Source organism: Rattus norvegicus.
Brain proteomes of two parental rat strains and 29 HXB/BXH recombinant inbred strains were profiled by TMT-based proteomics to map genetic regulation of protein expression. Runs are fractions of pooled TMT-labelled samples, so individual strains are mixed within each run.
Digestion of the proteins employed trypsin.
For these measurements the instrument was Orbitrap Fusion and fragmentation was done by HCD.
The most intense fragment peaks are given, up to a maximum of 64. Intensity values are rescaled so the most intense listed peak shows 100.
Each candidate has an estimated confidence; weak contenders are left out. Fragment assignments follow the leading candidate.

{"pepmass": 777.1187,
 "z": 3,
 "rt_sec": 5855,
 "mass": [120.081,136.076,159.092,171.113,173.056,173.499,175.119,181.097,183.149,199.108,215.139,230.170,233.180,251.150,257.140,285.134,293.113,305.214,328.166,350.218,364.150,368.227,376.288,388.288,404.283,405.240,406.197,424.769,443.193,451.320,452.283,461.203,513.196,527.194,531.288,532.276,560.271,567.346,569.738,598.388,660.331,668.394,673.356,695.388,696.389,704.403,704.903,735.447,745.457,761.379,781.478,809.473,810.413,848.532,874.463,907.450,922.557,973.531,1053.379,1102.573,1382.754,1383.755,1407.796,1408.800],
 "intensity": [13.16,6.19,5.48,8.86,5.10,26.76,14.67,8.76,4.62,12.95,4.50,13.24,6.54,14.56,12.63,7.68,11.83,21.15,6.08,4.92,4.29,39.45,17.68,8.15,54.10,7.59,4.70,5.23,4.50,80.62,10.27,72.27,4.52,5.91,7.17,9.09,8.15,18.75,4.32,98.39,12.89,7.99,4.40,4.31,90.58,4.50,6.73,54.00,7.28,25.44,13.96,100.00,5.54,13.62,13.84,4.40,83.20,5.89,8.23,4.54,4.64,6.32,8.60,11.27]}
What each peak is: 451.320 = y1, 598.388 = y2, 735.447 = y3, 368.227 = y3^2, 848.532 = y4, 424.769 = y4^2, 1407.796 = y9, 704.403 = y9^2, 404.283 = b1, 567.346 = b2, 696.389 = b3, 809.473 = b4, 922.557 = b5, 1382.754 = b9, 376.288 = a1, 668.394 = a3, 781.478 = a4, 171.113 = PT-28 internal, 181.097 = PT-18 internal, 199.108 = PT internal, 251.150 = LH internal, 257.140 = HF-28 internal, 285.134 = HF internal, 293.113 = YE internal, 350.218 = VLH internal, 364.150 = TFD internal, 406.197 = YEI internal, 461.203 = PTFD internal, 560.271 = PTFDV internal, 673.356 = PTFDVL internal, 120.081 = immonium F, 136.076 = immonium Y, 305.214 = intact tag, 704.903 = y9^2 M+1, 1383.755 = b9 M+1, 1408.800 = y9 M+1
ID: (+304.21)-VYEILPTFDVLHFK(+304.21)
Est. probability: 99%
Mods: a TMTpro tag on the N-terminus and a TMTpro tag on K14
Formula: C101[13C]14H175N19[15N]4O27
Intensity explained: 80%
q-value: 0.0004
Measured neutral mass: 2328.334 Da